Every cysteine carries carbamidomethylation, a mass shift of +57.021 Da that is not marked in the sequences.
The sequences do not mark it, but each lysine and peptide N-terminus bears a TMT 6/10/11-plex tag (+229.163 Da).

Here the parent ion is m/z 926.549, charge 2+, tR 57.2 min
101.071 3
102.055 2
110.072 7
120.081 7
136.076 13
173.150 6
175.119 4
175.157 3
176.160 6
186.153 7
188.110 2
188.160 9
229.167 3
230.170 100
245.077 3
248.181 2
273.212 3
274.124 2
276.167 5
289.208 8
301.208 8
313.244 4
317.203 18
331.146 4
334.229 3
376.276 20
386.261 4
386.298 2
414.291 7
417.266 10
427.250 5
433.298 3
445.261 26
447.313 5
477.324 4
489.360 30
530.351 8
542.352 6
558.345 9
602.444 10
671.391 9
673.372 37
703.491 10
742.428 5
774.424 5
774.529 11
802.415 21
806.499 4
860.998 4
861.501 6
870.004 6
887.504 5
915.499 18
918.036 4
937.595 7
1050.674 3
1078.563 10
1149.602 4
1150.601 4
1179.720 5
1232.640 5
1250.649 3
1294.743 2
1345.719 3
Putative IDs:
#1 SQIDELYATIKI (99%)
Modified residues: only the fixed ones
Chemical formula: C79[13C]8H144N16[15N]2O25
Calculated monoisotopic mass: 1851.0759 Da
Cleavages seen: 11 of 11
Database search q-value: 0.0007
Precursor neutral mass: 1851.083 Da
Order not fixed by the main ion series: none
Annotated peaks: [(230.170, "tag ion"), (673.372, "b4"), (489.360, "y2"), (445.261, "b2"), (802.415, "b5"), (317.203, "b1"), (915.499, "b6"), (136.076, "Imm-Y"), (774.529, "y5"), (417.266, "a2"), (1078.563, "b7"), (703.491, "y4"), (602.444, "y3"), (558.345, "b3"), (289.208, "a1"), (530.351, "a3"), (937.595, "y6"), (861.501, "b11²⁺ isotope"), (774.424, "a5"), (1232.640, "b9-H2O"), (887.504, "a6"), (427.250, "b2-H2O"), (1179.720, "y8"), (860.998, "b11²⁺"), (1150.601, "b8 isotope"), (1149.602, "b8"), (918.036, "precursor-NH3²⁺"), (1250.649, "b9"), (1050.674, "y7"), (1345.719, "b10-H2O"), (245.077, "int DE"), (101.071, "Imm-Q"), (102.055, "Imm-E"), (1294.743, "y9")]

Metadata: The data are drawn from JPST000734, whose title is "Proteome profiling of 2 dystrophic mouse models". The sample was prepared from Mus musculus. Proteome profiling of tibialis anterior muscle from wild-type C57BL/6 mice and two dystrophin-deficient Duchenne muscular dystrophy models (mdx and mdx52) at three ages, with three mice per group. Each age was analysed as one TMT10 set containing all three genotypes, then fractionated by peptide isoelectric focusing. Conditions of this sample: strain: C57BL/6 background; material: tibialis anterior muscle; health: mixed: healthy and Duchenne muscular dystrophy models; multiplexed genotypes: wild type, mdx, mdx52 (3 mice each); fraction: IEF fraction 39. Digestion was done with trypsin. Recorded with HCD fragmentation (instrument: Q Exactive).